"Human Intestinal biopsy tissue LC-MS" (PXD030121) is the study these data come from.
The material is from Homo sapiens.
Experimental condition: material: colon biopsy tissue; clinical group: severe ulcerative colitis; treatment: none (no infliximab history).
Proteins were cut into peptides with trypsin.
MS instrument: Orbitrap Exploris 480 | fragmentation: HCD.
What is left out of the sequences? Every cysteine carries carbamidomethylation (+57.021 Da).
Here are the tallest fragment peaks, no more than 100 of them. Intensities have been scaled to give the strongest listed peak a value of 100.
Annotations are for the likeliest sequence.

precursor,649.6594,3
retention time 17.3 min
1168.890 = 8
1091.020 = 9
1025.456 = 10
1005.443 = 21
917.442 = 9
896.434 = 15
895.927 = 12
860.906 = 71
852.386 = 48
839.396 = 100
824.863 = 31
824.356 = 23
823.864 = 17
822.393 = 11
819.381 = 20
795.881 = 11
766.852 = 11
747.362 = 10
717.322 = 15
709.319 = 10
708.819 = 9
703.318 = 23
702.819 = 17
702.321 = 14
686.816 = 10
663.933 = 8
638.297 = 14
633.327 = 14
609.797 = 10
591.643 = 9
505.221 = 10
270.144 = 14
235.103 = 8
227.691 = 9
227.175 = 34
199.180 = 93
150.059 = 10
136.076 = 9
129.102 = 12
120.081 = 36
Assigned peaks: 505.221 is y5 | 633.327 is y6 | 747.362 is y7 | 1005.443 is y9 | 717.322 is y12^2 | 860.906 is y15^2 | 917.442 is y16^2 | 227.175 is b2 | 129.102 is y1-H2O | 708.819 is y12-NH3^2 | 852.386 is y15-NH3^2 | 199.180 is a2 | 709.319 is y12-NH3^2 M+1
Candidate: IISSIEQK[+43.0058]EENKGGEDK (35%)